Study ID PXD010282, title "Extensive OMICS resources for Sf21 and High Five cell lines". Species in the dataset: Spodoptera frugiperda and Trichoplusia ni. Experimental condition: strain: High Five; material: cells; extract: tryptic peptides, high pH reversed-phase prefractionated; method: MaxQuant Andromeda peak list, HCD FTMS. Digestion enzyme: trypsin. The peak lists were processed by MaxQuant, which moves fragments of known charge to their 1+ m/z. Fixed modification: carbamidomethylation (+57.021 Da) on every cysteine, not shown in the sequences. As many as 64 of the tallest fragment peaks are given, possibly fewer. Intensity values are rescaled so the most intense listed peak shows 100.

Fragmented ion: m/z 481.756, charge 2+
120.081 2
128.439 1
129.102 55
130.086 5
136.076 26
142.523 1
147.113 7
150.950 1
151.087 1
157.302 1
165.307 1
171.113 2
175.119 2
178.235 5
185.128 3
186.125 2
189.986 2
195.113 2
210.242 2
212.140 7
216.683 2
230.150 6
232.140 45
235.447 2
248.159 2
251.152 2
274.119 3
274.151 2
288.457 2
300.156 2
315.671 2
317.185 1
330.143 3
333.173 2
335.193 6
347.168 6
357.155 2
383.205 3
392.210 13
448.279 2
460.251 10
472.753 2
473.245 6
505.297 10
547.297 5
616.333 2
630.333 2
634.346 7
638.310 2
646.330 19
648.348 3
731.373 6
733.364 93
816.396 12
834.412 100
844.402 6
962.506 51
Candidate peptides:
- KTSWLDGR: high, 99%
Mods: none; Molecular formula: C42H67N13O13; Monoisotopic mass: 961.4981 Da; Backbone bonds with an ion: 7 of 7; Measured neutral mass: 961.497 Da; Residues the ladder does not order: none
Ions assigned: 834.412: y7, 733.364: y6, 962.506: prec, 232.140: y2, 646.330: y5, 816.396: y7-H2O, 460.251: y4, 212.140: b2-H2O, 230.150: b2, 473.245: prec-NH3++, 731.373: b6, 347.168: y3, 274.119: int SW, 330.143: y3-NH3, 175.119: y1, 472.753: prec-H2O++, 300.156: b3-NH3, 317.185: b3